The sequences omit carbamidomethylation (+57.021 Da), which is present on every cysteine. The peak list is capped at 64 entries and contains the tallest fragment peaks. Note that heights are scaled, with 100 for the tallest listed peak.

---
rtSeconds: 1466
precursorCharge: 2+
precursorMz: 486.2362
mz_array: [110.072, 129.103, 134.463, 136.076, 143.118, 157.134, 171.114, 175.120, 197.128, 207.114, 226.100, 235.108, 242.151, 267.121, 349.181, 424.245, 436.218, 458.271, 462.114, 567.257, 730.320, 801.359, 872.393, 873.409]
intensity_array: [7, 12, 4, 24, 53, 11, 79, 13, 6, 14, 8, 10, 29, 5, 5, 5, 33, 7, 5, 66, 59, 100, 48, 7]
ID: VAAYMSSSR
Est. probability: 99%
Competing matches: none close
Modifications: none
Precursor mass error: +3.7 ppm
Intensity explained: 88%
Backbone bonds with an ion: 7 of 8
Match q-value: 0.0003
Protein: Glutathione S-transferase (LOC110087987, A0A6J0V297)
Organism: Pogona vitticeps
Ion assignments: y7 (801.359), b2 (171.114), y5 (567.257), y6 (730.320), a2 (143.118), y8 (872.393), y4 (436.218), b3 (242.151), imm. Y (136.076), int. AY-28 (207.114), y1 (175.120), int. AY (235.108), y3 (349.181)

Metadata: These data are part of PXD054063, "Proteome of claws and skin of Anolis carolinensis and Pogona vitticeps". The study's record names Anolis carolinensis and Pogona vitticeps. The study tests whether genes linked to claws (hair keratin homologs and epidermal differentiation complex genes EDYM1 and EDCCs) are expressed as proteins in lizard claws. Claws or claw-bearing toes and skin of the green anole and bearded dragon were compared by shotgun proteomics. Proteins were subjected to digestion with trypsin. How were the spectra acquired? On Orbitrap Exploris 480, using HCD.